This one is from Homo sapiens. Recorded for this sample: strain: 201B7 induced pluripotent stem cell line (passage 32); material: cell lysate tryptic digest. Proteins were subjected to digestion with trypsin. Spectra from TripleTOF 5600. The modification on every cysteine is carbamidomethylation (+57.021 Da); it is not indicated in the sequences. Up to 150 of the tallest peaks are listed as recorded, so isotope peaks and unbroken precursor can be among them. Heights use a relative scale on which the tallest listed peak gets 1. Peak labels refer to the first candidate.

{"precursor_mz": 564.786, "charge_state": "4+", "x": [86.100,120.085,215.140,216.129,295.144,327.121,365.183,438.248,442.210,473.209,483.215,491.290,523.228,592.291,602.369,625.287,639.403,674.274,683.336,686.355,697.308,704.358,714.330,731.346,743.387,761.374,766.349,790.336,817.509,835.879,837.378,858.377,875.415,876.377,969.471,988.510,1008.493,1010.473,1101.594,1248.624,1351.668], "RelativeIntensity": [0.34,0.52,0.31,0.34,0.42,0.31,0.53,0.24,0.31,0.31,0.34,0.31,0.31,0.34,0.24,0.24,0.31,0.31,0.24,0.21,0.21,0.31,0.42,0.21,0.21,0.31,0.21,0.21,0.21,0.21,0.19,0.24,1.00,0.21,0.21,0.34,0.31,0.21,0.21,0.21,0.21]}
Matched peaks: 365.183 -> y3 | 704.358 -> y6 | 761.374 -> y7 | 875.415 -> y8 | 988.510 -> y9 | 1101.594 -> y10 | 714.330 -> b8 | 1008.493 -> b10 | 216.129 -> y2-H2O | 686.355 -> y6-H2O | 743.387 -> y7-H2O | 625.287 -> b7-H2O | 697.308 -> b8-NH3 | 442.210 -> internal FFF
Putative IDs:
- AVANETGAFFFLINGPEIMSK (confidence 90%)
Modified residues: none | Chemical formula: C104H158N24O30S | Monoisotopic mass: 2255.1296 Da | Share of listed intensity explained: 40% | Cleavages seen: 8 of 20 | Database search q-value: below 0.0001